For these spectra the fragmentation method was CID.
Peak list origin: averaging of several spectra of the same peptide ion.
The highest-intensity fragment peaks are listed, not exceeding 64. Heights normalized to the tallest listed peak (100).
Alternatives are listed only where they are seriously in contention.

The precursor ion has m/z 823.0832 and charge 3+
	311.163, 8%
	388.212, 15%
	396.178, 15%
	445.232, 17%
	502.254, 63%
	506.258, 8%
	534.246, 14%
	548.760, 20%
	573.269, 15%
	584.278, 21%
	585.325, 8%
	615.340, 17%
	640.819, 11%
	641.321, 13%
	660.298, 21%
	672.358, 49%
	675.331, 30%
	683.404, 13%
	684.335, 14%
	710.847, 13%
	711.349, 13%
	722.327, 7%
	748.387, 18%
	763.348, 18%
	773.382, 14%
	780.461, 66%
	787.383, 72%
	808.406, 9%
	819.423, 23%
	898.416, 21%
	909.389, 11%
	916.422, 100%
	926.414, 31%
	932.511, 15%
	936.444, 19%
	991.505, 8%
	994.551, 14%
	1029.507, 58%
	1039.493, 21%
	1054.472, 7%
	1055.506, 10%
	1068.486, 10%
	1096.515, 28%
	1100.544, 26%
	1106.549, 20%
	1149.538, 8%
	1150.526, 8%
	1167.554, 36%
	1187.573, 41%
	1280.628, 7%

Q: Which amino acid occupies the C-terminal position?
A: That is lysine (K).

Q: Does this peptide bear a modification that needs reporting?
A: No, there is none to report.

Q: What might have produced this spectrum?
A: LVGYNTDYIGAISAIEDGIGGPGSK
Confidence in the match: firm

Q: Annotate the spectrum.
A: {"388.212": "y4", "445.232": "y5", "502.254": "y6", "506.258": "y11-H2O++", "615.340": "y7", "672.358": "y8", "763.348": "b7", "787.383": "y9", "898.416": "y10-H2O", "909.389": "b8-NH3", "916.422": "y10", "926.414": "b8", "1029.507": "y11", "1039.493": "b9", "1096.515": "b10", "1100.544": "y12", "1149.538": "b11-H2O", "1150.526": "b11-NH3", "1167.554": "b11", "1187.573": "y13", "1280.628": "b12"}

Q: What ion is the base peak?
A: What appears at m/z 916.422 is y10, namely the last 10 residues (EDGIGGPGSK), charge 1+.